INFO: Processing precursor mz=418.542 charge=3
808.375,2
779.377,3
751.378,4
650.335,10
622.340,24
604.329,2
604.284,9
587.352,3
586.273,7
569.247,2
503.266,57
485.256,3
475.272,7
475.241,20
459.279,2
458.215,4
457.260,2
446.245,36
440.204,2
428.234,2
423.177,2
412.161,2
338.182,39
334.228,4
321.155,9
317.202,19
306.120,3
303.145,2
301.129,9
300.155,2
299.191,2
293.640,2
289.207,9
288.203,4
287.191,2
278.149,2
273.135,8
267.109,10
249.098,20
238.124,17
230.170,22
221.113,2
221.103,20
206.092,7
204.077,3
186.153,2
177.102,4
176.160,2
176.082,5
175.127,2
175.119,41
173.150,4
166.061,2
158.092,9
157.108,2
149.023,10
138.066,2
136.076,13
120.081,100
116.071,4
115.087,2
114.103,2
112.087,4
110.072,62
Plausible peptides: {"(tmt)-SEGFEHYR": 0.99}
Theoretical neutral mass: 1252.6039 Da
Backbone bonds with an ion: 7 of 7
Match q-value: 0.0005
Residues the ladder does not order: none
Annotated peaks: 110.072 [Imm-H], 112.087 [Imm-R-NH3], 120.081 [Imm-F], 136.076 [Imm-Y], 157.108 [y1-H2O], 158.092 [y1-NH3], 175.119 [y1], 230.170 [whole tag], 238.124 [y3^2], 249.098 [internal EH-H2O], 267.109 [internal EH], 273.135 [internal HY-CO], 289.207 [a1], 293.640 [y4-H2O^2], 301.129 [internal HY], 317.202 [b1], 321.155 [y2-NH3], 338.182 [y2], 428.234 [b2-H2O], 446.245 [b2], 458.215 [y3-NH3], 475.241 [y3], 475.272 [a3], 485.256 [b3-H2O], 503.266 [b3], 586.273 [y4-H2O], 604.284 [y4], 622.340 [a4], 650.335 [b4], 751.378 [a5], 779.377 [b5], 808.375 [y6]

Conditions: The sample was obtained from Lathyrus oleraceus subsp. oleraceus. The proteins were cleaved with trypsin. The instrument was Q Exactive, and the fragmentation method was HCD.